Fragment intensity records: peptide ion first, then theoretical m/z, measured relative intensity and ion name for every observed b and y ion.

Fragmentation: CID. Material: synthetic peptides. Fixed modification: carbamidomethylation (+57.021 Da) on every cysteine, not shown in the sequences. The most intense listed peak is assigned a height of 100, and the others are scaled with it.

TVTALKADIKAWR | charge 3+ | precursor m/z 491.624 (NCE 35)
m/z 201.123 intensité 4 (b_2)
m/z 280.669 intensité 2 (y_4 2+)
m/z 337.211 intensité 58 (y_5 2+)
m/z 361.198 intensité 1 (y_2)
m/z 430.243 intensité 1 (y_7 2+)
m/z 432.235 intensité 11 (y_3)
m/z 550.832 intensité 4 (y_9 2+)
m/z 560.330 intensité 3 (y_4)
m/z 586.351 intensité 5 (y_10 2+)
m/z 636.875 intensité 100 (y_11 2+)
m/z 673.414 intensité 2 (y_5)
m/z 686.409 intensité 1 (y_12 2+)
m/z 800.451 intensité 21 (b_8)

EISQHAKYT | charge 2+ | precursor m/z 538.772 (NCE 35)
m/z 283.129 intensité 14 (y_2)
m/z 411.224 intensité 7 (y_3)
m/z 417.709 intensité 11 (y_7 2+)
m/z 474.251 intensité 14 (y_8 2+)
m/z 479.243 intensité 100 (b_8 2+)
m/z 482.261 intensité 11 (y_4)
m/z 595.283 intensité 4 (b_5)
m/z 619.320 intensité 7 (y_5)
m/z 666.321 intensité 7 (b_6)
m/z 794.416 intensité 18 (b_7)
m/z 834.410 intensité 11 (y_7)

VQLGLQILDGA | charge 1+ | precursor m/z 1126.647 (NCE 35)
m/z 488.271 intensité 2 (y_5)
m/z 511.324 intensité 8 (b_5)
m/z 616.330 intensité 9 (y_6)
m/z 639.382 intensité 18 (b_6)
m/z 729.414 intensité 2 (y_7)
m/z 752.466 intensité 56 (b_7)
m/z 786.436 intensité 6 (y_8)
m/z 865.551 intensité 63 (b_8)
m/z 899.520 intensité 35 (y_9)
m/z 980.578 intensité 100 (b_9)
m/z 1027.578 intensité 2 (y_10)
m/z 1037.599 intensité 59 (b_10)

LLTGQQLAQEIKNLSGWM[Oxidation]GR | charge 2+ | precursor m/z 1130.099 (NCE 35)
m/z 379.176 intensité 4 (y_3)
m/z 385.245 intensité 3 (b_4)
m/z 513.303 intensité 8 (b_5)
m/z 565.255 intensité 7 (y_4)
m/z 589.311 intensité 3 (y_10 2+)
m/z 622.277 intensité 21 (y_5)
m/z 641.362 intensité 9 (b_6)
m/z 653.832 intensité 4 (y_11 2+)
m/z 662.385 intensité 3 (b_12 2+)
m/z 709.309 intensité 41 (y_6)
m/z 717.862 intensité 4 (y_12 2+)
m/z 719.407 intensité 7 (b_13 2+)
m/z 753.380 intensité 4 (y_13 2+)
m/z 754.446 intensité 15 (b_7)
m/z 775.949 intensité 3 (b_14 2+)
m/z 809.922 intensité 1 (y_14 2+)
m/z 819.465 intensité 3 (b_15 2+)
m/z 822.393 intensité 32 (y_7)
m/z 825.483 intensité 13 (b_8)
m/z 847.975 intensité 3 (b_16 2+)
m/z 873.951 intensité 28 (y_15 2+)
m/z 936.436 intensité 100 (y_8)
m/z 937.981 intensité 36 (y_16 2+)
m/z 941.015 intensité 4 (b_17 2+)
m/z 953.541 intensité 20 (b_9)
m/z 966.491 intensité 31 (y_17 2+)
m/z 1017.015 intensité 96 (y_18 2+)
m/z 1043.043 intensité 4 (b_19 2+)
m/z 1064.531 intensité 92 (y_9)
m/z 1073.557 intensité 13 (y_19 2+)
m/z 1082.584 intensité 48 (b_10)
m/z 1177.615 intensité 72 (y_10)
m/z 1195.668 intensité 37 (b_11)
m/z 1306.657 intensité 57 (y_11)
m/z 1323.763 intensité 13 (b_12)
m/z 1434.716 intensité 37 (y_12)
m/z 1437.806 intensité 20 (b_13)
m/z 1505.753 intensité 61 (y_13)
m/z 1550.890 intensité 32 (b_14)
m/z 1618.837 intensité 28 (y_14)
m/z 1637.922 intensité 20 (b_15)
m/z 1694.944 intensité 7 (b_16)
m/z 1746.896 intensité 8 (y_15)
m/z 1881.023 intensité 7 (b_17)

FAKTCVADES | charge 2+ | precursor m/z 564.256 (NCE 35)
m/z 219.113 intensité 8 (b_2)
m/z 235.092 intensité 6 (y_2)
m/z 347.208 intensité 6 (b_3)
m/z 350.119 intensité 8 (y_3)
m/z 389.699 intensité 1 (b_7 2+)
m/z 421.157 intensité 14 (y_4)
m/z 447.213 intensité 19 (b_8 2+)
m/z 448.255 intensité 7 (b_4)
m/z 455.203 intensité 1 (y_8 2+)
m/z 490.721 intensité 1 (y_9 2+)
m/z 511.734 intensité 100 (b_9 2+)
m/z 520.225 intensité 8 (y_5)
m/z 608.286 intensité 9 (b_5)
m/z 680.256 intensité 4 (y_6)
m/z 707.354 intensité 45 (b_6)
m/z 778.392 intensité 42 (b_7)
m/z 781.303 intensité 14 (y_7)
m/z 893.419 intensité 41 (b_8)
m/z 909.398 intensité 26 (y_8)
m/z 980.435 intensité 3 (y_9)
m/z 1022.461 intensité 5 (b_9)

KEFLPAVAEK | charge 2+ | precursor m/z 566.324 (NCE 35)
m/z 258.145 intensité 14 (b_2)
m/z 259.153 intensité 3 (y_5 2+)
m/z 276.155 intensité 5 (y_2)
m/z 347.193 intensité 12 (y_3)
m/z 393.231 intensité 2 (b_7 2+)
m/z 405.213 intensité 5 (b_3)
m/z 428.750 intensité 2 (b_8 2+)
m/z 437.755 intensité 1 (y_8 2+)
m/z 446.261 intensité 4 (y_4)
m/z 493.271 intensité 3 (b_9 2+)
m/z 502.277 intensité 3 (y_9 2+)
m/z 517.298 intensité 4 (y_5)
m/z 518.297 intensité 25 (b_4)
m/z 614.351 intensité 65 (y_6)
m/z 615.350 intensité 16 (b_5)
m/z 686.387 intensité 4 (b_6)
m/z 727.435 intensité 19 (y_7)
m/z 785.456 intensité 16 (b_7)
m/z 856.493 intensité 15 (b_8)
m/z 874.503 intensité 67 (y_8)
m/z 985.535 intensité 27 (b_9)
m/z 1003.546 intensité 100 (y_9)

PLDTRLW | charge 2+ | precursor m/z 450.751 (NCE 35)
m/z 205.097 intensité 4 (y_1)
m/z 211.144 intensité 20 (b_2)
m/z 292.164 intensité 3 (b_5 2+)
m/z 318.181 intensité 3 (y_2)
m/z 326.171 intensité 12 (b_3)
m/z 348.706 intensité 7 (b_6 2+)
m/z 402.224 intensité 1 (y_6 2+)
m/z 427.219 intensité 4 (b_4)
m/z 474.282 intensité 3 (y_3)
m/z 575.330 intensité 23 (y_4)
m/z 583.320 intensité 4 (b_5)
m/z 690.357 intensité 100 (y_5)
m/z 696.404 intensité 10 (b_6)
m/z 803.441 intensité 21 (y_6)

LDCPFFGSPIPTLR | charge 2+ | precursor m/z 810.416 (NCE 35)
m/z 288.203 intensité 1 (y_2)
m/z 389.251 intensité 13 (y_3)
m/z 486.303 intensité 57 (y_4)
m/z 599.388 intensité 1 (y_5)
m/z 616.345 intensité 8 (y_11 2+)
m/z 633.270 intensité 7 (b_5)
m/z 696.440 intensité 100 (y_6)
m/z 753.874 intensité 2 (y_13 2+)
m/z 780.339 intensité 25 (b_6)
m/z 783.472 intensité 16 (y_7)
m/z 837.360 intensité 6 (b_7)
m/z 840.494 intensité 58 (y_8)
m/z 924.392 intensité 15 (b_8)
m/z 987.562 intensité 21 (y_9)
m/z 1134.529 intensité 42 (b_10)
m/z 1231.683 intensité 49 (y_11)
m/z 1332.629 intensité 1 (b_12)
m/z 1445.713 intensité 6 (b_13)